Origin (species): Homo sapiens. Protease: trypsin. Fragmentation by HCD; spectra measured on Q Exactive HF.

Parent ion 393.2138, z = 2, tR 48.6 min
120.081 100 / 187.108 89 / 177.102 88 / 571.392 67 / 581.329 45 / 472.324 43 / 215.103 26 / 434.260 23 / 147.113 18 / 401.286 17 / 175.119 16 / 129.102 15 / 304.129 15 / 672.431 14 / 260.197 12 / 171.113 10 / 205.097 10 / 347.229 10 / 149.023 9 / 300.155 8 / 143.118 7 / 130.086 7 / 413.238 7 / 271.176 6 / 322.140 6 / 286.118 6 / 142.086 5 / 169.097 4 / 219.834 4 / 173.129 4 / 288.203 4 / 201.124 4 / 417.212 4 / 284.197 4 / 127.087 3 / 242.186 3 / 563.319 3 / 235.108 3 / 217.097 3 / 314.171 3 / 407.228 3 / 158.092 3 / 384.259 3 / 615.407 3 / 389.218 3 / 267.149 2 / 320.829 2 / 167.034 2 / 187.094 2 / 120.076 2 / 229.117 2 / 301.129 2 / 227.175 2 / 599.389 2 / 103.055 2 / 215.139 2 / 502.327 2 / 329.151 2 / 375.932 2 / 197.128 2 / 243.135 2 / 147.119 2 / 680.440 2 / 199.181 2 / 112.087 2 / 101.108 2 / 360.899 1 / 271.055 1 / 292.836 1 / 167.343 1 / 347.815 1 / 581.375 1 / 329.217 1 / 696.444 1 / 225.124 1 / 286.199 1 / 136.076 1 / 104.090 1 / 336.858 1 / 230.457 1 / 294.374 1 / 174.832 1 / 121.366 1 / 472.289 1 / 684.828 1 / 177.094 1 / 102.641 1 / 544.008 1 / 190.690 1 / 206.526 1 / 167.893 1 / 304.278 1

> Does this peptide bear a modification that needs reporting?
No, there is none to report.

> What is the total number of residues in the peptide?
7 residues.

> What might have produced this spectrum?
GFFSSLK (firm, 99%)

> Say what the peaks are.
y1	147.113
y2	260.197
y3	347.229
y4	434.260
y5	581.329
b2	205.097
y1-H2O	129.102
y1-NH3	130.086
y2-H2O	242.186
y3-H2O	329.217
y5-H2O	563.319
a2	177.102
internal-FSS-H2O	304.129
internal-FSS	322.140
K immonium	101.108
F immonium	120.081
Apparently also in the isolation window: DVVALIR, charge 2, m/z 393.25; its peaks: y1 175.119, b2 215.103, y2 288.203, b3 314.171, y3 401.286, y4 472.324, y5 571.392